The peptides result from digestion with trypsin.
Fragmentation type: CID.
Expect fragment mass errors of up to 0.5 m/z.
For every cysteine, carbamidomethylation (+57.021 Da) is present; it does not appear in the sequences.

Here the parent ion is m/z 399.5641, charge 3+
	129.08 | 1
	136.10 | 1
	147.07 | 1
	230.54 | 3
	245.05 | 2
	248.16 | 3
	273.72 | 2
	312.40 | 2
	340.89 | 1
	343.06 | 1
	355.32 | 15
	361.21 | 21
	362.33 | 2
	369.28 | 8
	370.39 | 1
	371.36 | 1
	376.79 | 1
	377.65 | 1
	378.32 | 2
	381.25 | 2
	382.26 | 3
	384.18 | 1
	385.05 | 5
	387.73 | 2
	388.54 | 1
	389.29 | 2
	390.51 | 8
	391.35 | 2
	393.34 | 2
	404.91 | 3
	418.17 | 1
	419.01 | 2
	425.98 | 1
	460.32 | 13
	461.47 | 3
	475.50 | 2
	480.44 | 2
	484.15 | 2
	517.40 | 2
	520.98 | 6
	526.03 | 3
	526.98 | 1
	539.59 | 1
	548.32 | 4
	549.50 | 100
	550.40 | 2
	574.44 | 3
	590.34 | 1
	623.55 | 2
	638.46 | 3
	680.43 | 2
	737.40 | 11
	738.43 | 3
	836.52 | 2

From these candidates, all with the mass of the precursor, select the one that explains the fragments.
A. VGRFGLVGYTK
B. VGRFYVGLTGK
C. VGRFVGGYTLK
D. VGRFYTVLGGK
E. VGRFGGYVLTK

E

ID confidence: very strong, 99%
Explained peaks:
549.50	y10(2+)
361.21	y3
460.32	y4 or b4
737.40	y7 or b7
520.98	y9(2+)
248.16	y2
526.03	b10(2+)
574.44	b6
419.01	b8(2+)
475.50	b9(2+)
362.33	y3 13C
517.40	b5